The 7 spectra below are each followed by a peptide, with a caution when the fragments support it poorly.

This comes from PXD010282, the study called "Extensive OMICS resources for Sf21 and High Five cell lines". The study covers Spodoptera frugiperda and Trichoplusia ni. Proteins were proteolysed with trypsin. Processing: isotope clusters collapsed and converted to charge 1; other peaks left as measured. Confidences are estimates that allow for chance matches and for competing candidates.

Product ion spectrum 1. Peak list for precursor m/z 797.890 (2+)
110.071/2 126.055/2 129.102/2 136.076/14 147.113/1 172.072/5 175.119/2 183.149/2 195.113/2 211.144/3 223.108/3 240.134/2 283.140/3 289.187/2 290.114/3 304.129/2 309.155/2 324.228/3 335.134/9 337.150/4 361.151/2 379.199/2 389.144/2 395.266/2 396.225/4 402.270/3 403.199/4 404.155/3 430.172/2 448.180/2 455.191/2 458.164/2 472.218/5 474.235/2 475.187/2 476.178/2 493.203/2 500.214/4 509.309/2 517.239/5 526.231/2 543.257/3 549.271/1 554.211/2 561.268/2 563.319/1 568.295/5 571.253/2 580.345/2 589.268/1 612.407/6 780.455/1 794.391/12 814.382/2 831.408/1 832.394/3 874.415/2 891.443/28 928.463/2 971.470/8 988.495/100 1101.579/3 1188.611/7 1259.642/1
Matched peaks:
  175.119 y1 +R
  568.295 y4 +QHQ
  794.391 y6 +PE
  891.443 y7 +P
  988.495 y8 +P
  1101.579 y9 +I
  1188.611 y10 +S
  1259.642 y11 +A
  172.072 b2 +GN
  335.134 b3 +Y
  493.203 b5 +AS
  874.415 y7-NH3
  971.470 y8-NH3
  389.144 b4-NH3
  476.178 b5-NH3
  183.149 IP-CO internal
  195.113 PP internal
  211.144 IP internal
  589.268 PPEQH internal
  110.071 H immonium
  136.076 Y immonium
Candidate sequences:
1. GNYASIPPPEQHQR at M+1 (confident)
Modified residues: none
Molecular formula: C69H104N22O22
Matched intensity: 66%
Backbone bonds with an ion: 9 of 13
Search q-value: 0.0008

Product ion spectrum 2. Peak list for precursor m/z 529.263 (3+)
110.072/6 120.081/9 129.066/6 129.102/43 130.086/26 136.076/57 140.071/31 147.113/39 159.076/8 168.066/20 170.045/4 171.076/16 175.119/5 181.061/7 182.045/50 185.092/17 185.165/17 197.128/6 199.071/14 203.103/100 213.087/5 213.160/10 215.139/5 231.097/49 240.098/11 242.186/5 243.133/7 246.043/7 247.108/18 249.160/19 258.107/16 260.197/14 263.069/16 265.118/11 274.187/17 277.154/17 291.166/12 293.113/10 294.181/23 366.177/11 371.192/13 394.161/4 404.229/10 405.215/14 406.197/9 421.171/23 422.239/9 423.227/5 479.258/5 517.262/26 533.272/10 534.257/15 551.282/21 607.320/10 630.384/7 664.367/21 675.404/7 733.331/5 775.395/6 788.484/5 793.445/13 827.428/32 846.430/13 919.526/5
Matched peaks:
  147.113 y1 +K
  291.166 y3 +SG
  517.262 y5 +PE
  733.331 y7 +TD
  366.177 b3 +IDH
  479.258 b4 +I
  607.320 b5 +Q
  534.257 b9++
  129.102 y1-H2O
  130.086 y1-NH3
  110.072 H immonium
Candidate sequences:
1. IDHIQLMTDPESGK at M+2 (leaning)

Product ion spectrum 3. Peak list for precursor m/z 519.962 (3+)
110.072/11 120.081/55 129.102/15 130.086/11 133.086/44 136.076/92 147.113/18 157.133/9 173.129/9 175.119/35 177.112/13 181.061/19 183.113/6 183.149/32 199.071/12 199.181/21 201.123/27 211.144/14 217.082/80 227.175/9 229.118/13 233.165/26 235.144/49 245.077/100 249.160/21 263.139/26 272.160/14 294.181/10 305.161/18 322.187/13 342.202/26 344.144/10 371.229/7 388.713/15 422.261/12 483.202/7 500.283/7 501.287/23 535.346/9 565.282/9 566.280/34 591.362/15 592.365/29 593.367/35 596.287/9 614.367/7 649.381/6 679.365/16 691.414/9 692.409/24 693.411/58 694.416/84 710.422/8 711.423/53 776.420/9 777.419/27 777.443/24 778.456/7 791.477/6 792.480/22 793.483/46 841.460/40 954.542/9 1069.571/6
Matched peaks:
  147.113 y1 +K
  322.187 y5++
  841.460 y7 +PT
  954.542 y8 +L
  1069.571 y9 +D
  263.139 b2 +VY
  129.102 y1-H2O
  130.086 y1-NH3
  235.144 a2
  110.072 H immonium
  136.076 Y immonium
Candidate sequences:
1. VYILDLPTM[Oxidation]HIVK (fairly confident)
Modified residues: oxidation on M9
Molecular formula: C73H120N16O19S
Matched intensity: 19%
Backbone bonds with an ion: 6 of 12
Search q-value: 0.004

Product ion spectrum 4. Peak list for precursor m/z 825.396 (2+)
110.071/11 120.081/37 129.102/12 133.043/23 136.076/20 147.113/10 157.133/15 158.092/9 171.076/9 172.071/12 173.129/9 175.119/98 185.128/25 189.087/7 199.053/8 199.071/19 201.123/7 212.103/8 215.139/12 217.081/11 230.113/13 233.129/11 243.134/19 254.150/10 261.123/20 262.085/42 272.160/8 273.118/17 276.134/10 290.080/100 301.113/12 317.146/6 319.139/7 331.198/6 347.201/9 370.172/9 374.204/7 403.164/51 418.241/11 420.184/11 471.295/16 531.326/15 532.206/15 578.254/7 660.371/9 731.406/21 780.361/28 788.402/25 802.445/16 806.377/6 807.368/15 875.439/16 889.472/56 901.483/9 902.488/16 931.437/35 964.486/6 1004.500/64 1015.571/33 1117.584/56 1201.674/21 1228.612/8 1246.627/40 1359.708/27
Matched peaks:
  175.119 y1 +R
  347.201 y3 +AT
  418.241 y4 +A
  531.326 y5 +L
  660.371 y6 +E
  731.406 y7 +A
  802.445 y8 +A
  889.472 y9 +S
  1004.500 y10 +D
  1117.584 y11 +L
  1246.627 y12 +E
  1359.708 y13 +L
  290.080 b2 +C[Carbamidomethyl]E
  403.164 b3 +L
  532.206 b4 +E
  158.092 y1-NH3
  1228.612 y12-H2O
  133.043 a1
  262.085 a2
  157.133 LA-CO internal
  185.128 LA internal
  212.103 SAA-H2O internal
  215.139 EL-CO internal
  230.113 SAA internal
  243.134 EL internal
Candidate sequences:
1. C[Carbamidomethyl]ELELDSAAELAATR at M+1 (confident)
Modified residues: carbamidomethylation on C1
Molecular formula: C67H113N19O27S
Matched intensity: 59%
Backbone bonds with an ion: 12 of 14
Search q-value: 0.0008

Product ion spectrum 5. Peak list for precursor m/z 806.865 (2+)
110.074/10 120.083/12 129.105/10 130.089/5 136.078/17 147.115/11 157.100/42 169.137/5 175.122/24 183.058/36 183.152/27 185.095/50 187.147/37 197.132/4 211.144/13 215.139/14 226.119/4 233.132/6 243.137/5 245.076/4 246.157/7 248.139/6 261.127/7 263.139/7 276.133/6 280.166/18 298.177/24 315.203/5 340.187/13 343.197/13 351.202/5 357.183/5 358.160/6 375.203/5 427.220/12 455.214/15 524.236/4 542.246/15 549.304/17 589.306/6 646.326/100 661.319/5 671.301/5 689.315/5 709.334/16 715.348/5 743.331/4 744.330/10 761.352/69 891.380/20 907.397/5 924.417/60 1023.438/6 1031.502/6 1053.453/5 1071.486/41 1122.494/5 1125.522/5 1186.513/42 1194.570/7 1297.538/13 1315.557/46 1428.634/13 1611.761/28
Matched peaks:
  246.157 y2 +AR
  589.306 y5 +SQQ
  646.326 y6 +G
  761.352 y7 +N[Deamidated]
  924.417 y8 +Y
  1071.486 y9 +F
  1186.513 y10 +D
  1315.557 y11 +E
  1428.634 y12 +I
  298.177 b3 +SPI
  427.220 b4 +E
  542.246 b5 +D
  689.315 b6 +F
  744.330 y7-NH3
  907.397 y8-NH3
  1297.538 y11-H2O
  280.166 b3-H2O
  524.236 b5-H2O
  671.301 b6-H2O
  157.100 a2
  661.319 a6
  211.144 PI internal
  245.076 ED internal
  340.187 PIE internal
  358.160 IED internal
  455.214 PIED internal
  120.083 F immonium
  136.078 Y immonium
Candidate sequences:
1. SPIEDFYN[Deamidated]GSQQAR (confident)
Modified residues: deamidation on N8
Molecular formula: C69H101N19O26
Matched intensity: 59%
Backbone bonds with an ion: 9 of 13
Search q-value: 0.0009

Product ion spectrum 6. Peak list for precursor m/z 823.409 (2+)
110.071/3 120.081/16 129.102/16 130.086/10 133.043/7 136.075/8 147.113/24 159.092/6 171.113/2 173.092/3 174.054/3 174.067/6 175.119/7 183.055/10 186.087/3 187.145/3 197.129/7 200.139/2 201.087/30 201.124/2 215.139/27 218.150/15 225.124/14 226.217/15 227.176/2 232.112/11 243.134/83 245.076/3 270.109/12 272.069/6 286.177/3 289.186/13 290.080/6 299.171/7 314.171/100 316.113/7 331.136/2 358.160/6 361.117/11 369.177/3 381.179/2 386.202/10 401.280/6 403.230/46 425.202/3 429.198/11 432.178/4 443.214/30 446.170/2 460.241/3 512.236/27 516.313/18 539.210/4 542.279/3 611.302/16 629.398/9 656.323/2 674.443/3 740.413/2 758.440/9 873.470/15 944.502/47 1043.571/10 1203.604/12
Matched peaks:
  147.113 y1 +K
  218.150 y2 +A
  289.186 y3 +A
  403.230 y4 +N
  516.313 y5 +I
  629.398 y6 +L
  758.440 y7 +E
  873.470 y8 +D
  944.502 y9 +A
  1043.571 y10 +V
  1203.604 y11 +C[Carbamidomethyl]
  243.134 b2 +[Formyl]-TI
  314.171 b3 +A
  443.214 b4 +E
  129.102 y1-H2O
  130.086 y1-NH3
  200.139 y2-H2O
  201.124 y2-NH3
  386.202 y4-NH3
  225.124 b2-H2O
  425.202 b4-H2O
  215.139 a2
  286.177 a3
  171.113 VA internal
  173.092 AE-CO internal
  186.087 NA internal
  201.087 AE internal
  227.176 LI internal
  245.076 DE internal
  272.069 EC[Carbamidomethyl]-H2O internal
  290.080 EC[Carbamidomethyl] internal
  299.171 INA internal
  316.113 ADE internal
  358.160 DEL internal
  361.117 AEC[Carbamidomethyl] internal
  429.198 ADEL internal
  446.170 C[Carbamidomethyl]VAD internal
  133.043 C(cam) immonium
Candidate sequences:
1. [Formyl]-TIAEC[Carbamidomethyl]VADELINAAK (fairly confident)
Modified residues: formylation on the N-terminus and carbamidomethylation on C5
Molecular formula: C69H116N18O26S
Matched intensity: 78%
Backbone bonds with an ion: 13 of 14
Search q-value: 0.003

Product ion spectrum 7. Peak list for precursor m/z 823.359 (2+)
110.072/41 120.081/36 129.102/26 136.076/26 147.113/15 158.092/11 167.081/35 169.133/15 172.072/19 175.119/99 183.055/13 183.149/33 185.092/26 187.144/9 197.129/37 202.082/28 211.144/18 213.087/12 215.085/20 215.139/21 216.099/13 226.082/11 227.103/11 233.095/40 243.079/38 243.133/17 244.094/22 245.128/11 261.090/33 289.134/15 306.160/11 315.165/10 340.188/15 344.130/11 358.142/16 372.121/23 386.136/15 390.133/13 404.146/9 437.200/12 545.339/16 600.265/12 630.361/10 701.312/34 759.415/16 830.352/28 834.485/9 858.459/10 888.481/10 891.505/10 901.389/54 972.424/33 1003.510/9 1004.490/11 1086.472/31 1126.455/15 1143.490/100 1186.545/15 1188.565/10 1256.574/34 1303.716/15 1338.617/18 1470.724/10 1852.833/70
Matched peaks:
  175.119 y1 +R
  306.160 y2 +M
  437.200 y3 +M
  600.265 y4 +Y
  701.312 y5 +T
  830.352 y6 +E
  901.389 y7 +A
  972.424 y8 +A
  1086.472 y9 +N
  1143.490 y10 +G
  1256.574 y11 +L
  261.090 b2 +EM
  390.133 b3 +E
  158.092 y1-NH3
  289.134 y2-NH3
  1126.455 y10-NH3
  243.079 b2-H2O
  372.121 b3-H2O
  233.095 a2
  172.072 GN internal
  215.139 EL-CO internal
  243.133 EL internal
  136.076 Y immonium
Candidate sequences:
1. EMELGNAAETYMMR (fairly confident)
Modified residues: none
Molecular formula: C67H108N18O24S3
Matched intensity: 49%
Backbone bonds with an ion: 12 of 13
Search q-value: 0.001